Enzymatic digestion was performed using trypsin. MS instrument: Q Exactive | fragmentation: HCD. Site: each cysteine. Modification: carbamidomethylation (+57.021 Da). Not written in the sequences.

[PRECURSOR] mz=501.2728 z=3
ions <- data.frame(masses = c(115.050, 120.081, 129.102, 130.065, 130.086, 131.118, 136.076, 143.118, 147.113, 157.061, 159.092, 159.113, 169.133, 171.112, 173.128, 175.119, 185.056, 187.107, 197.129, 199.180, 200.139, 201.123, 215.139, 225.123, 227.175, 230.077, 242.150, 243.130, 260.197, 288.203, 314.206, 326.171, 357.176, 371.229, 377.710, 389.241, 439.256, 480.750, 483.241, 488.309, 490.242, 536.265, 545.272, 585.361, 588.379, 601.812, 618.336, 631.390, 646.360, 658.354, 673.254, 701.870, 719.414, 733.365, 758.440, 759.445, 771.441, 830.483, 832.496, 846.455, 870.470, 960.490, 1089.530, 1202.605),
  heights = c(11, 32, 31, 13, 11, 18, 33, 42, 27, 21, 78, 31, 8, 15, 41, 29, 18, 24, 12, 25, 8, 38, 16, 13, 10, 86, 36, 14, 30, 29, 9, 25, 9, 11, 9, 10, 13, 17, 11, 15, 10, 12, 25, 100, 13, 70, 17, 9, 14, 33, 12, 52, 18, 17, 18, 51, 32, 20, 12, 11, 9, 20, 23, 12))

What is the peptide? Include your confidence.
{"VSILENLDKWER": "99%"}

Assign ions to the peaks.
159.092 imm(W) | 159.113 a2 | 175.119 y1 | 187.107 b2 | 314.206 int. SIL | 357.176 int. LEN | 480.750 y7++ | 490.242 y3 | 536.265 y8-H2O++ | 545.272 y8++ | 601.812 y9++ | 618.336 y4 | 658.354 y10++ | 701.870 y11++ | 733.365 y5 | 846.455 y6 | 960.490 y7 | 1089.530 y8 | 1202.605 y9

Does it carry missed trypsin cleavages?
1 missed: after K9.

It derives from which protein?
Cyclic nucleotide-binding domain-containing protein (PSYICH_LOCUS13090, A0A9P0D6M5), residues 244 to 255.

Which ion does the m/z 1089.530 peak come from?
Ion: y8. m/z: 1089.530. Corresponds to the last 8 residues (ENLDKWER), charge 1+.